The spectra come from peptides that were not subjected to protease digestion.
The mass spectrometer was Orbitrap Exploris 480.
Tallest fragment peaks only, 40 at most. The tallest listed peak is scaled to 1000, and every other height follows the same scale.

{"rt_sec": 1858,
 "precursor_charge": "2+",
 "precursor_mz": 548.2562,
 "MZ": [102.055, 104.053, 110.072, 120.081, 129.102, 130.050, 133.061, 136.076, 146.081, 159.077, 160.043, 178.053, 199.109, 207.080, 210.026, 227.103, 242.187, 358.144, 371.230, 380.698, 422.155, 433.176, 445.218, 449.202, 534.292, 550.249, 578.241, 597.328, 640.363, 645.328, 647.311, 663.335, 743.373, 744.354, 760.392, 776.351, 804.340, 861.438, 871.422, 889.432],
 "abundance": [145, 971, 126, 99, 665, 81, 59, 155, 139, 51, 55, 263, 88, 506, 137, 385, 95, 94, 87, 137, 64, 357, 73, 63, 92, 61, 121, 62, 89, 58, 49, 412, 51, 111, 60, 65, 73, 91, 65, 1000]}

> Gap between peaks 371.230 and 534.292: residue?
The separation is 163.062, consistent with tyrosine (Y) at residue mass 163.063.

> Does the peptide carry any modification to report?
No modifications to list.

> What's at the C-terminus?
G, that is, glycine.

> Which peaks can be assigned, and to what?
[(207.08, "y_2 +MG"), (433.18, "y_4 +PE"), (242.19, "b_2 +LK"), (371.23, "b_3 +E"), (534.29, "b_4 +Y"), (663.34, "b_5 +E"), (760.39, "b_6 +P"), (380.70, "b_6++"), (889.43, "b_7 +E"), (445.22, "b_7++"), (645.33, "b_5-H2O"), (871.42, "b_7-H2O"), (861.44, "a_7"), (199.11, "int. EP-CO"), (227.10, "int. EP"), (358.14, "int. PEM"), (422.16, "int. EYE"), (550.25, "int. KEYE"), (102.06, "imm(E)"), (104.05, "imm(M)"), (136.08, "imm(Y)")]

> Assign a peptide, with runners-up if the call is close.
LKEYEPEMG, confident

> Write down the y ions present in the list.
y2 and y4.

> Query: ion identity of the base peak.
The signal at m/z 889.432 corresponds to b_7, namely the first 7 residues (LKEYEPE), charge 1+.

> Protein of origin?
Sarcoplasmic/endoplasmic reticulum calcium ATPase 1 (ATP2A1, O14983), residues 119 to 127; the same sequence is also encoded elsewhere (other genes: 2).